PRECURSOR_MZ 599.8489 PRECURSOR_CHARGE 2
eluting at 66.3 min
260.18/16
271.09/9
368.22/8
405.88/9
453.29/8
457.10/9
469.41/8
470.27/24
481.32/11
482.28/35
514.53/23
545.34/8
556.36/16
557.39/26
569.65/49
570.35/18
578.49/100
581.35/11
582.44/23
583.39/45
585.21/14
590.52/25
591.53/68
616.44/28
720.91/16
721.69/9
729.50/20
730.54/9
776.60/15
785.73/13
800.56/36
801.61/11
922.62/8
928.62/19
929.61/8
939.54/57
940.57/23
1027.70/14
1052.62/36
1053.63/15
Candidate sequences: {"[Carbamyl]-QVQAIAREIK": "high"}
Modified residues: carbamylation on the N-terminus
Monoisotopic mass: 1197.6830 Da
Precursor error: +0.2 ppm
Explained intensity: 46%
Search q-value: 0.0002
Protein: Ribosomal silencing factor RsfS (rsfS, P54457)
Position in protein: 47-56
Species: Bacillus subtilis
Order not shown by the fragments: none
Matched peaks: 260.18 -> y2+; 271.09 -> b2+; 405.88 -> b7++; 453.29 -> b4-NH3+; 470.27 -> b4+; 514.53 -> y9++; 545.34 -> y4+; 583.39 -> b5+; 616.44 -> y5+; 729.50 -> y6+; 730.54 -> y6+ M+1; 800.56 -> y7+; 801.61 -> y7+ M+1; 928.62 -> y8+; 929.61 -> y8+ M+1; 939.54 -> b8+; 940.57 -> b8+ M+1; 1027.70 -> y9+; 1052.62 -> b9+; 1053.63 -> b9+ M+1

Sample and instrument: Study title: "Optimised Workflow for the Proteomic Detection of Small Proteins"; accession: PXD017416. The sample comes from Bacillus subtilis subsp. subtilis str. 168. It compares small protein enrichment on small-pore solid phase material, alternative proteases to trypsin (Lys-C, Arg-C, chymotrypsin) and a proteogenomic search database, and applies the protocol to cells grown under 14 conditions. Sample details: strain: 168 trp+; material: cells; extract: Lys-C digest; method: LTQ Orbitrap Elite, CID. Cleaved with trypsin. Frag. method: CID. Fragment m/z values are accurate only to about 0.5.